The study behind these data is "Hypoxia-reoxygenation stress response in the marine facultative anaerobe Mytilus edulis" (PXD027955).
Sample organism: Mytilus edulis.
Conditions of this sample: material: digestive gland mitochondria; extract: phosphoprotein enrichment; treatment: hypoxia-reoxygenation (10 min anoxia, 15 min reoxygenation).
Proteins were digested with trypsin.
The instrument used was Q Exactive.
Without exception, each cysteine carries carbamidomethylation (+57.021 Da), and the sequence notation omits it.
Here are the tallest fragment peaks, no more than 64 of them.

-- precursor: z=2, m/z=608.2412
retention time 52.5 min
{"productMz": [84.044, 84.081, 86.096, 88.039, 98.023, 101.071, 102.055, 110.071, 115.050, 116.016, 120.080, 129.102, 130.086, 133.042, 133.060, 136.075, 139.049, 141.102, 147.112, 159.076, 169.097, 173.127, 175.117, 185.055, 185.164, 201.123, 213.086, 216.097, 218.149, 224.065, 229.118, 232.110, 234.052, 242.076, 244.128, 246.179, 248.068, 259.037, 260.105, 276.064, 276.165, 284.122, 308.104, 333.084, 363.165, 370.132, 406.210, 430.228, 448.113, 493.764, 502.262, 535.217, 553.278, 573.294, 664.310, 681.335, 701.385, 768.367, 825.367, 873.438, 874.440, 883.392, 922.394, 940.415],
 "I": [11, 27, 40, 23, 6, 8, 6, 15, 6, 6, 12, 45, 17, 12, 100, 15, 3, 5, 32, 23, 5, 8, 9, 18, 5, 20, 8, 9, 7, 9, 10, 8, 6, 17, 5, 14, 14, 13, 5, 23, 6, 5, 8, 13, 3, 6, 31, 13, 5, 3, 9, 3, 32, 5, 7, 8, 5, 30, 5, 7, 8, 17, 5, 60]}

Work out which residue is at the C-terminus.
Lysine [K].

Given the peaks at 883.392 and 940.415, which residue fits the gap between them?
The difference is 57.023, which corresponds to glycine (G), residue mass 57.021.

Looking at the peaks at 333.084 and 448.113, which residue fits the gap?
The residue matching the gap of 115.029 is aspartate (D), residue mass 115.027.

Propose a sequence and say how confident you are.
DCGDSQFCVK
Confidence: 99%

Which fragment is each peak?
immonium Q-17 84.044, immonium K-17 84.081, a1 88.039, immonium Q 101.071, immonium F 120.080, y1-18 129.102, y1-17 130.086, immonium C(cam) 133.042, y1 147.112, y2 246.179, a2 248.068, b2 276.064, b3 333.084, internal-SQF 363.165, y3 406.210, b4 448.113, y4 553.278, y5-17 664.310, y5 681.335, y6 768.367, y7 883.392, y8 940.415

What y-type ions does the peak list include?
y1, y2, y3, y4, y5, y6, y7 and y8.

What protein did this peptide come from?
Protein sleepless (MEDL_60215, A0A8S3V218), residues 47 to 56.

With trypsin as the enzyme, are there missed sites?
None present.

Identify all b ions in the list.
b2, b3 and b4.